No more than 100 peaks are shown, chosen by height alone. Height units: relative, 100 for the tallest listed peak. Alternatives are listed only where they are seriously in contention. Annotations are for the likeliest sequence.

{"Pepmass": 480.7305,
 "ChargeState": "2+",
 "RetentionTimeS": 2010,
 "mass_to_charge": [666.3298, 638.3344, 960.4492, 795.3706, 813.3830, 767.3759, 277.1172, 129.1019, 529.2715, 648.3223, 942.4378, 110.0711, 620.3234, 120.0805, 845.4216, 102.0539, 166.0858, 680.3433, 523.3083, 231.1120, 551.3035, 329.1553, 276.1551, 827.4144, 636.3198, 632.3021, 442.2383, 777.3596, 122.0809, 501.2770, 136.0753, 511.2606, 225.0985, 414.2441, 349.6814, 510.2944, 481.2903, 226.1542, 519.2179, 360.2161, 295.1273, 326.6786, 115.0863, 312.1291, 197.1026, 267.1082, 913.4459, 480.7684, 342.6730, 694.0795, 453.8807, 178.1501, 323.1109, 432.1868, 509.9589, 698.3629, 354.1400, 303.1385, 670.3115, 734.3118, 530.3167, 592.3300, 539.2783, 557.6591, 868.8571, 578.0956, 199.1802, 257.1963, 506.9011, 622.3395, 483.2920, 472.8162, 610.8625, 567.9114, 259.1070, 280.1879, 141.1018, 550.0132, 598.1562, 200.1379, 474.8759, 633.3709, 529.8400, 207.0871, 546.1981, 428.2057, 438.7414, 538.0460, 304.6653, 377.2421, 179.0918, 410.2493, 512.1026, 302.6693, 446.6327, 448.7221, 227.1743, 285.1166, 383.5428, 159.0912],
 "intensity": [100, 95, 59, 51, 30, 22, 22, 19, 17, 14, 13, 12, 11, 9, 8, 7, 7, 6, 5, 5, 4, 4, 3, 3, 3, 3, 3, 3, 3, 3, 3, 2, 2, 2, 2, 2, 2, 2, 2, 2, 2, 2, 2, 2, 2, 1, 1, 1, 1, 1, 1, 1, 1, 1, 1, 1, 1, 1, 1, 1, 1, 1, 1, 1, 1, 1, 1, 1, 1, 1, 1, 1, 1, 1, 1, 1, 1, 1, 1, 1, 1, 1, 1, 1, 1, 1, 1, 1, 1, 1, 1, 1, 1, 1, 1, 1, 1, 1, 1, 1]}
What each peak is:
166.0858 → y1
295.1273 → y2
432.1868 → y3
519.2179 → y4
632.3021 → y5
845.4216 → y7
329.1553 → b3
442.2383 → b4
529.2715 → b5
666.3298 → b6
795.3706 → b7
277.1172 → y2-H2O
827.4144 → y7-H2O
312.1291 → b3-NH3
511.2606 → b5-H2O
648.3223 → b6-H2O
777.3596 → b7-H2O
414.2441 → a4
501.2770 → a5
638.3344 → a6
767.3759 → a7
960.4492 → prec
197.1026 → internal SH-CO
207.0871 → internal SH-H2O
225.0985 → internal SH
267.1082 → internal HE
354.1400 → internal SHE
102.0539 → immonium E
110.0711 → immonium H
120.0805 → immonium F
Peptide call: DGRISHEF
Estimated probability: 99%
Modifications: none
Theoretical neutral mass: 959.4461 Da
Cleavages seen: 6 of 7
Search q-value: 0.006
Source protein: Copine-8 (CPNE8, Q86YQ8)

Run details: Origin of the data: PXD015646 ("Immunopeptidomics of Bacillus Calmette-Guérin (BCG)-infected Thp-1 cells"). Experimental condition: organism: Homo sapiens infected with Mycobacterium bovis BCG; strain: THP-1; material: macrophage-like cells (PMA-differentiated); treatment: infection with BCG-GFP; extract: HLA class I-bound peptides (W6/32 immunoprecipitation); fraction: pooled even HPLC fractions. Enzyme: none (no digestion step). For these measurements the instrument was Orbitrap Fusion Lumos.